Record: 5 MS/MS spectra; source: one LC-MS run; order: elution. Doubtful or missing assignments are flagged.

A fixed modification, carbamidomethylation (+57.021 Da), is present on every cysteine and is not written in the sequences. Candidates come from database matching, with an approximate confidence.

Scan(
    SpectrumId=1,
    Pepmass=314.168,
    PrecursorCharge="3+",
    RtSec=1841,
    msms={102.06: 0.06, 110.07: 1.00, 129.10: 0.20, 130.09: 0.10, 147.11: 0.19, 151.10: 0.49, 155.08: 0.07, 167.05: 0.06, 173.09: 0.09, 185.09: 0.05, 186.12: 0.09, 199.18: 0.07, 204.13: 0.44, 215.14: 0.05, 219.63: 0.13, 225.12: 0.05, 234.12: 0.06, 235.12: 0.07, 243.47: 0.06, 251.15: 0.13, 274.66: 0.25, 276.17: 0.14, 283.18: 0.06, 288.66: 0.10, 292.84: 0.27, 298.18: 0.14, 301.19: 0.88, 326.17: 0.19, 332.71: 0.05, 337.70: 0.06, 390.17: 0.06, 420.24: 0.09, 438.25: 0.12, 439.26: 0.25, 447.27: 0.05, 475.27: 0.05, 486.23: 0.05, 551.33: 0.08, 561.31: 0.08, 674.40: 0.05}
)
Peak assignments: y1+ = 147.11, y2+ = 204.13, y3+ = 301.19, y3++ = 151.10, y4+ = 438.25, y4++ = 219.63, y5+ = 551.33, y5++ = 276.17, y6++ = 332.71, b3+ = 390.17, y1-H2O+ = 129.10, y1-NH3+ = 130.09, y2-H2O+ = 186.12, y3-H2O+ = 283.18, y4-H2O+ = 420.24, b3-CH4SO+ = 326.17, b4-CH4SO+ = 439.26, prec-CH4SO+++ = 292.84, internal-PG = 155.08, internal-HP = 235.12, internal-LH = 251.15, imm(E) = 102.06, imm(H) = 110.07
Proposed peptides:
* M(ox)EILHPGK | near certain, 99%
Calculated mass: 939.4848 Da

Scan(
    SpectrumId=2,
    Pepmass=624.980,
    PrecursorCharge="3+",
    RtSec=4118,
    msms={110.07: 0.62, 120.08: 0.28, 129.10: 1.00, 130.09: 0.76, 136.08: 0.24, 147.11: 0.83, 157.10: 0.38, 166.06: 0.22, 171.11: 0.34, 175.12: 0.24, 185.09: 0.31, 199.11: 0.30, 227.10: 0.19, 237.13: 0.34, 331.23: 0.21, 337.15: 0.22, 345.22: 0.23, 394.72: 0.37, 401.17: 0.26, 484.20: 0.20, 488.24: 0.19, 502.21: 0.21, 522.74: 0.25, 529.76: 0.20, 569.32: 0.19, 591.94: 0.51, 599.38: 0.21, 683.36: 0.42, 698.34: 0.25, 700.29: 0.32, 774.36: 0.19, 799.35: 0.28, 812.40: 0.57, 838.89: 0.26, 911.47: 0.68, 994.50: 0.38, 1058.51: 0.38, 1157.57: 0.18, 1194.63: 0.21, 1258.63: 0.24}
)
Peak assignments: y1+ = 175.12, y3+ = 345.22, y5+ = 569.32, y6+ = 683.36, y7+ = 812.40, y8+ = 911.47, y9+ = 1058.51, y9++ = 529.76, y10+ = 1157.57, y11+ = 1258.63, b2+ = 185.09, b4+ = 401.17, b5+ = 502.21, y9-CH4SO+ = 994.50, y11-CH4SO+ = 1194.63, b5-H2O+ = 484.20, b7-H2O+ = 698.34, a2+ = 157.10, internal-GL = 171.11, imm(H) = 110.07
Proposed peptides:
* PSTDTITVM(ox)VENSHGLR | very likely, 90%
Calculated mass: 1871.9047 Da

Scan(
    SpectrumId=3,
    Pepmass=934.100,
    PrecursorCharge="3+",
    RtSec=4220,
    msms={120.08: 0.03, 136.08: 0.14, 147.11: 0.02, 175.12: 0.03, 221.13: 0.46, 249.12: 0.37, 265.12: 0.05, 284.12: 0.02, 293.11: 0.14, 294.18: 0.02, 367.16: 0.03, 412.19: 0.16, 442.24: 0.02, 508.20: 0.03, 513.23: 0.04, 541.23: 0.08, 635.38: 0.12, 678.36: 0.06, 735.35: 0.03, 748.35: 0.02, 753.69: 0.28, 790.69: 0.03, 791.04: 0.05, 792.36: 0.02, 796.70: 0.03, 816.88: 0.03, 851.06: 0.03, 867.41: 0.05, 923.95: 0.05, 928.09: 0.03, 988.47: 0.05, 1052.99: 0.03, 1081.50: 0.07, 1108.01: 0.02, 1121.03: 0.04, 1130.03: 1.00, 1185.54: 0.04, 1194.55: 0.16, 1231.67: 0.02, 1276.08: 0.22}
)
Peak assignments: y1+ = 175.12, b2+ = 249.12, b3+ = 412.19, b4+ = 541.23, a2+ = 221.13, a4+ = 513.23, prec-H2O+++ = 928.09, internal-EPG = 284.12, imm(F) = 120.08, imm(Y) = 136.08
Proposed peptides:
* TFYEPGEEITYSCKPGYVSRGGM(ox)R | toss-up, 60%

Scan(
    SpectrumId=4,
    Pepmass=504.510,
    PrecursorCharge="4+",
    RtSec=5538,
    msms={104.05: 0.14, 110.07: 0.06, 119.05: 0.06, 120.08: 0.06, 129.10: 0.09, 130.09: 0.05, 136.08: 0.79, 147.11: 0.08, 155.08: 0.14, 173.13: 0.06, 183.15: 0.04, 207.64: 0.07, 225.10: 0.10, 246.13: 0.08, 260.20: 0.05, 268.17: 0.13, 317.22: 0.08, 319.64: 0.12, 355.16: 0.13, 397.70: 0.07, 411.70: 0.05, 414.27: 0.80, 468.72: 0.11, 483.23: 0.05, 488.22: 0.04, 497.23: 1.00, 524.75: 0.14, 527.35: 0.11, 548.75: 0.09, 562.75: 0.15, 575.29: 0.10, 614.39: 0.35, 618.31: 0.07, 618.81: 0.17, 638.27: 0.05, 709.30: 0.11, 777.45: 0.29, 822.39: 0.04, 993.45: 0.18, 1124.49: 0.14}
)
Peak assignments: y1+ = 147.11, y2+ = 260.20, y3+ = 317.22, y4+ = 414.27, y4++ = 207.64, y5+ = 527.35, y6+ = 614.39, y7+ = 777.45, b2+ = 225.10, b5+ = 638.27, b5++ = 319.64, b6+ = 709.30, b6++ = 355.16, b7+ = 822.39, b7++ = 411.70, b8++ = 468.72, b9+ = 993.45, b9++ = 497.23, b10+ = 1124.49, b10++ = 562.75, y1-H2O+ = 129.10, y1-NH3+ = 130.09, b9-H2O++ = 488.22, internal-PG = 155.08, internal-LPG = 268.17, imm(M) = 104.05, imm(H) = 110.07, imm(F) = 120.08, imm(Y) = 136.08
Proposed peptides:
* SHEFHAINGMIYSLPGLK isolated at M+1 | very likely, 90%
Calculated mass: 2013.0142 Da

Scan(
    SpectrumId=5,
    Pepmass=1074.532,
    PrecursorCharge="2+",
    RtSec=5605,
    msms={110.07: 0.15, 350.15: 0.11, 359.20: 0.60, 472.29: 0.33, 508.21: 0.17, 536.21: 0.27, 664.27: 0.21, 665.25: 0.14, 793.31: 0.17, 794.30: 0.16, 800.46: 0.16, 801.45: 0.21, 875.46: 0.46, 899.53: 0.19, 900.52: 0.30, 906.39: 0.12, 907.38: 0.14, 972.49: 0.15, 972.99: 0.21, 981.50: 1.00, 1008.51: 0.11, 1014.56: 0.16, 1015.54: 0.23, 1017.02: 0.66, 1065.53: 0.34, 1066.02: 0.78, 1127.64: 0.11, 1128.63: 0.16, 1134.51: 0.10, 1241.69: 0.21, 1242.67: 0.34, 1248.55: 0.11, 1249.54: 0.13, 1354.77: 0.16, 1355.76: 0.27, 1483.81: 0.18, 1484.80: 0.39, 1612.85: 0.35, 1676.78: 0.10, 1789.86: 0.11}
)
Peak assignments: y3+ = 359.20, y4+ = 472.29, y7+ = 800.46, y8+ = 899.53, y9+ = 1014.56, y10+ = 1127.64, y11+ = 1241.69, y12+ = 1354.77, y13+ = 1483.81, y14+ = 1612.85, y15++ = 875.46, y17++ = 981.50, y18++ = 1017.02, b5+ = 536.21, b6+ = 665.25, b7+ = 794.30, b8+ = 907.38, b10+ = 1134.51, b11+ = 1249.54, b15+ = 1676.78, b16+ = 1789.86, y17-H2O++ = 972.49, y17-NH3++ = 972.99, y18-NH3++ = 1008.51, a5+ = 508.21, prec-H2O++ = 1065.53, prec-NH3++ = 1066.02, internal-PDH = 350.15, imm(H) = 110.07
Proposed peptides:
* DAPDHQ(deam)ELNLDVSLQLPSR | likely, 65%
* DAPDHQELN(deam)LDVSLQLPSR | long shot, 30%
These differ only in where the modification sits.

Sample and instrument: The biological material was derived from Homo sapiens. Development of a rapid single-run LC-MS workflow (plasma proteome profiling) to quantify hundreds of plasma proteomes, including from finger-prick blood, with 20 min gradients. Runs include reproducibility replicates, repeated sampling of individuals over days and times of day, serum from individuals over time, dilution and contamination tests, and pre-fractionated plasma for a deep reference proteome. Proteolytic enzyme: trypsin. Which fragmentation method? HCD.